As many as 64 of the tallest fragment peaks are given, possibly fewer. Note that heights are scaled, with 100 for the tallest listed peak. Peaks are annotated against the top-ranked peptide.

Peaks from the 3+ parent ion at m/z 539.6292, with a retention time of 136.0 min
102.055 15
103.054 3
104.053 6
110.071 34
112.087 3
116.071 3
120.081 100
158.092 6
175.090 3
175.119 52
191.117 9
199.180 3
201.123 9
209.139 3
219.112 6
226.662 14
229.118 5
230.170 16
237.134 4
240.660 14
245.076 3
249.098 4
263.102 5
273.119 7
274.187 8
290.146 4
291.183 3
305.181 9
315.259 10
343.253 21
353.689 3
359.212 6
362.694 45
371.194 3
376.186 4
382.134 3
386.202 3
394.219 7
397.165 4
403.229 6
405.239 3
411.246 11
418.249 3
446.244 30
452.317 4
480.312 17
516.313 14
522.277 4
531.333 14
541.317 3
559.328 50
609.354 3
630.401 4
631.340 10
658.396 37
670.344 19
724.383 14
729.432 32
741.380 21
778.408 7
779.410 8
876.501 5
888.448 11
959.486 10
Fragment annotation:
120.08 → imm F
175.12 → y1
559.33 → b3
658.40 → b4
110.07 → imm H
729.43 → b5
446.24 → b2
741.38 → y6
670.34 → y5
230.17 → cleaved tag
102.06 → imm E
531.33 → a3
411.25 → y3
888.45 → y7
959.49 → y8
201.12 → int(SL)
191.12 → int(AF-CO)
274.19 → y2
394.22 → y3-NH3
104.05 → imm M
359.21 → b1
219.11 → int(AF)
158.09 → y1-NH3
876.50 → b6
630.40 → a4
237.13 → int(HV)
522.28 → y4-NH3
397.17 → int(MQH)
541.32 → b3-H2O
418.25 → a2
112.09 → imm R-NH3
209.14 → int(HV-CO)
371.19 → y6²⁺
Proposed peptide: (tmt)-ESLVAFAMQHVR
Match probability: 99%
Formula: C69[13C]4H118N19[15N]O19S; Mass error: -3.1 ppm; Share of listed intensity explained: 68%; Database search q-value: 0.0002; Stretches of unproven order: M8-Q9
Likely also present: (tmt)-IHEDIFDIIDR/3 at m/z 538.96, with y2 290.15, y3 403.23, b2 480.31, y4 516.31, b3 609.35, y5 631.34, b4 724.38, y6 778.41

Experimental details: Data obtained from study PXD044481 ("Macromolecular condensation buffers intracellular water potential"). Organism of origin: Mus musculus. The sample: material: primary lung fibroblasts; tmt channels: control, hypoosmotic, hyperosmotic, low temperature, high temperature (duplicates) mixed in one run. Cleavage enzyme: trypsin. Peptides were fragmented with HCD and the spectra were recorded on Q Exactive.